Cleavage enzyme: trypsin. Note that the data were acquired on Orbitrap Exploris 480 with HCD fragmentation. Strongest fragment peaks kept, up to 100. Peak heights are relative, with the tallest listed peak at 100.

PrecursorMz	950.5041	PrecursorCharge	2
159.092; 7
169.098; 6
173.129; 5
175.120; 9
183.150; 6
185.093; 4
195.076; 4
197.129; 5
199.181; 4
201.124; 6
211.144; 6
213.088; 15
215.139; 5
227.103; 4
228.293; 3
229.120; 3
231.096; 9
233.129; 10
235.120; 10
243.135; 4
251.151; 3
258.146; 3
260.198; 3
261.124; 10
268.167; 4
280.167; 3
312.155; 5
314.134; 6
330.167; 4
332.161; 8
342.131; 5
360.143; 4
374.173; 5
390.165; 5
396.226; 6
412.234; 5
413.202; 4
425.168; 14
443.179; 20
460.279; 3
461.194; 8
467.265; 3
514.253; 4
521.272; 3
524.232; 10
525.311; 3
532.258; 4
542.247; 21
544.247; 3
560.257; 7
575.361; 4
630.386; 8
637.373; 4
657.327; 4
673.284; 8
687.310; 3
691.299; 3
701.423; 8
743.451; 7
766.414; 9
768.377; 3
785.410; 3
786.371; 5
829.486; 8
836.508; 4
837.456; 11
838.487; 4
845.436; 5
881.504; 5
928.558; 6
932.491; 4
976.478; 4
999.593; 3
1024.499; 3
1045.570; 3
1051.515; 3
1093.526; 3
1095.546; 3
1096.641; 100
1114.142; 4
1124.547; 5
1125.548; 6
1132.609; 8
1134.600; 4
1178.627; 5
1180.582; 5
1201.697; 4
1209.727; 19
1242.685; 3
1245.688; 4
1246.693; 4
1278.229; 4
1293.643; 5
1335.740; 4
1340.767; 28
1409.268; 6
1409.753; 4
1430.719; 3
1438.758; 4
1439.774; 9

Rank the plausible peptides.
- ETETVMLPAVQAGLEALK 0.90

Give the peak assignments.
* 1096.641 = y11
* 1340.767 = y13
* 542.247 = b5-H2O
* 443.179 = b4-H2O
* 1209.727 = y12
* 213.088 = b2-H2O
* 231.096 = b2
* 630.386 = y6
* 673.284 = b6-H2O
* 461.194 = b4
* 829.486 = y8
* 701.423 = y7
* 560.257 = b5
* 183.150 = int(LP-CO)
* 928.558 = y9
* 211.144 = int(LP)
* 396.226 = int(PAVQ)
* 201.124 = int(TV)
* 169.098 = int(PA)
* 312.155 = int(ETV-H2O)
* 342.131 = b3-H2O
* 786.371 = b7-H2O
* 215.139 = int(LE-CO)
* 173.129 = int(TV-CO)
* 268.167 = int(PAV)
* 243.135 = int(LE)
* 360.143 = b3
* 330.167 = int(ETV)
* 467.265 = int(PAVQA)
* 691.299 = b6
* 999.593 = y10
* 460.279 = y4
* 260.198 = y2

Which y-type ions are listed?
y2, y4, y6, y7, y8, y9, y10, y11, y12 and y13.

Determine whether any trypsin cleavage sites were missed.
No.

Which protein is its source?
Protein transport protein Sec24C (A0A8R2M7N2), residues 781 to 798; the same sequence is also encoded elsewhere (other genes: 1).

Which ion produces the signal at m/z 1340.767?
That peak, m/z 1340.767, is y13: the last 13 residues (MLPAVQAGLEALK), charge 1+.